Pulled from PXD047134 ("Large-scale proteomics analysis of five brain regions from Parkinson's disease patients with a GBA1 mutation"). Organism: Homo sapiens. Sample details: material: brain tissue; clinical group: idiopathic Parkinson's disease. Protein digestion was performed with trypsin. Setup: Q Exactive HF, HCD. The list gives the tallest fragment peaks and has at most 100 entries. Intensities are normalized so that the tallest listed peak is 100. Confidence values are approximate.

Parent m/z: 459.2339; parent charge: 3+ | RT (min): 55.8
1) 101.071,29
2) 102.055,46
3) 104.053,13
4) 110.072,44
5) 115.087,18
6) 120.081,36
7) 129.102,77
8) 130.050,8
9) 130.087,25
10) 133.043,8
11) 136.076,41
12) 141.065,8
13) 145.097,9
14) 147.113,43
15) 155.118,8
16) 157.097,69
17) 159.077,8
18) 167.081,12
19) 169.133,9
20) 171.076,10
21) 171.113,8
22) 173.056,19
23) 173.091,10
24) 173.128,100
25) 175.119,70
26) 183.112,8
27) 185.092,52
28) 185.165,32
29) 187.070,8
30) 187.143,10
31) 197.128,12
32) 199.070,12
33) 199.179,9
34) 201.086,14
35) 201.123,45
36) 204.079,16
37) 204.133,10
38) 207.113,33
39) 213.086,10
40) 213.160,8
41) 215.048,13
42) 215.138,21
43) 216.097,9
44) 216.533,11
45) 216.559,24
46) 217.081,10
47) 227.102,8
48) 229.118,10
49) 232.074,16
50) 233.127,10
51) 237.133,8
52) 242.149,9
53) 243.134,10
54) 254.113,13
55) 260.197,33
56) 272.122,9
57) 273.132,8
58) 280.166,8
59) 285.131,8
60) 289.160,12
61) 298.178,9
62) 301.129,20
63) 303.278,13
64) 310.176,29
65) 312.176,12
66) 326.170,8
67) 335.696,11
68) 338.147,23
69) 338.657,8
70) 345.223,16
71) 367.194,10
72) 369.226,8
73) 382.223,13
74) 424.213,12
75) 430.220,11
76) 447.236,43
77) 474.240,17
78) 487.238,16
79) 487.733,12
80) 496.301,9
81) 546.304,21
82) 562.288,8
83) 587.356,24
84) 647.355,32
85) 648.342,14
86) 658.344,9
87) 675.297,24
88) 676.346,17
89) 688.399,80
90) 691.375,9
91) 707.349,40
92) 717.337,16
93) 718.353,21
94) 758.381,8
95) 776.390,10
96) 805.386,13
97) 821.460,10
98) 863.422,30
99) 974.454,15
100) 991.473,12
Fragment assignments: y1-H2O 129.10; a2 157.10; b2 185.09; imm E 102.06; imm H 110.07; y1 147.11; y3 447.24; imm Y 136.08; y5 647.36; y7 863.42; imm Q 101.07; y2 310.18; y1-NH3 130.09; y4 546.30; y8-H2O^2+ 487.24; y8-NH3 974.45; b3-H2O 254.11; y8 991.47; y8-NH3^2+ 487.73; b2-H2O 167.08; y11^3+ 430.22; b4-H2O 367.19; y6 776.39; b3 272.12; internal PSL 298.18; y6-H2O 758.38; internal PSL-H2O 280.17
Call: SPSLQSETVHYK (confidence 99%)
Calculated monoisotopic mass: 1374.6779 Da
Explained intensity: 37%
From protein: E3 ubiquitin-protein ligase MGRN1 (MGRN1, O60291)
Residues: 153-164
Species: Homo sapiens
Measured neutral mass: 1374.680 Da
Order taken from the database: none